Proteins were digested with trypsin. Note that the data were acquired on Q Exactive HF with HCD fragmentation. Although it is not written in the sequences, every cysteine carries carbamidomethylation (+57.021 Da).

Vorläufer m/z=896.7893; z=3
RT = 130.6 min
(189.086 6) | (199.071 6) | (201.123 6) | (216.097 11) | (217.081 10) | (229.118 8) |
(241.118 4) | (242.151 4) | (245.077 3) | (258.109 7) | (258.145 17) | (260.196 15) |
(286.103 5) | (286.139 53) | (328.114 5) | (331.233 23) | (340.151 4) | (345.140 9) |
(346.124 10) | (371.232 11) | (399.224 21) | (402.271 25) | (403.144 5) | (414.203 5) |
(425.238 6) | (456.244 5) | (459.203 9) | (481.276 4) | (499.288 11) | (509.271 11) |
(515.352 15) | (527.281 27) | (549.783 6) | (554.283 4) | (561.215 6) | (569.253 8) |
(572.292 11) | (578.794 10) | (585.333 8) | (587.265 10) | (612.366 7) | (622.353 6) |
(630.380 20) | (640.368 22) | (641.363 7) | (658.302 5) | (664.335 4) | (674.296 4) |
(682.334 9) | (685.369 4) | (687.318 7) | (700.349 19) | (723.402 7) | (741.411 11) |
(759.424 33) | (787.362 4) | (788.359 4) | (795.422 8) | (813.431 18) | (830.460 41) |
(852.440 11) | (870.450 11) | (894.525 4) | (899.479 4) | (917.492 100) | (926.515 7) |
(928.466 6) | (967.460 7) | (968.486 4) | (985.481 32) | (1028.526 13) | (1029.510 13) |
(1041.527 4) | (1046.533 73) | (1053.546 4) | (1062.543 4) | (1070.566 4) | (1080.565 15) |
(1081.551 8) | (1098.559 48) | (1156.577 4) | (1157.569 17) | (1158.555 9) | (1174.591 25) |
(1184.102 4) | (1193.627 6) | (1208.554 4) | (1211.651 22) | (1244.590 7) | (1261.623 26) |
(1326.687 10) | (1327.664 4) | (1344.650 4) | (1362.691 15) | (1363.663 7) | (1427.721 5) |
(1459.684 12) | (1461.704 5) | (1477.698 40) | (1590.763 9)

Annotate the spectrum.
260.196 y_2 +LK, 331.233 y_3 +A, 402.271 y_4 +A, 515.352 y_5 +I, 630.380 y_6 +D, 759.424 y_7 +E, 830.460 y_8 +A, 917.492 y_9 +S, 1046.533 y_10 +E, 1174.591 y_11 +Q, 1261.623 y_12 +S, 1477.698 y_14 +DT, 852.440 y_16++ +LI, 286.139 b_3 +N(deam)GI, 399.224 b_4 +I, 456.244 b_5 +G, 527.281 b_6 +A, 640.368 b_7 +L, 741.411 b_8 +T, 870.450 b_9 +E, 985.481 b_10 +D, 1098.559 b_11 +L, 1211.651 b_12 +I, 1326.687 b_13 +D, 1427.721 b_14 +T, 612.366 y_6-H2O, 813.431 y_8-NH3, 899.479 y_9-H2O, 1028.526 y_10-H2O, 1029.510 y_10-NH3, 1156.577 y_11-H2O, 1157.569 y_11-NH3, 578.794 y_11-H2O++, 1244.590 y_12-NH3, 1344.650 y_13-H2O, 1459.684 y_14-H2O, 509.271 b_6-H2O, 622.353 b_7-H2O, 723.402 b_8-H2O, 1193.627 b_12-H2O, 258.145 a_3, 499.288 a_6, 1070.566 a_11, 189.086 internal TS, 199.071 internal DT-H2O, 201.123 internal DL-CO, 216.097 internal SQ, 217.081 internal DT, 229.118 internal DL, 242.151 internal IGA, 245.077 internal ED, 258.109 internal QE, 328.114 internal TED-H2O, 345.140 internal SQE, 346.124 internal TED, 403.144 internal SAED

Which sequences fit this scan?
N(deam)GIIGALTEDLIDTSQESAEDIAALK
Certainty: near certain

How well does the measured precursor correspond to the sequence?
The calculated m/z comes out at 896.7869, for an error of +2.7 ppm.

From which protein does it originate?
Pyrophosphate--fructose 6-phosphate 1-phosphotransferase (pfp, A0A9E4U2I7, Candidatus Thiodiazotropha), residues 44 to 69.

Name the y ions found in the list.
y2, y3, y4, y5, y6, y7, y8, y9, y10, y11, y12, y14 and y16.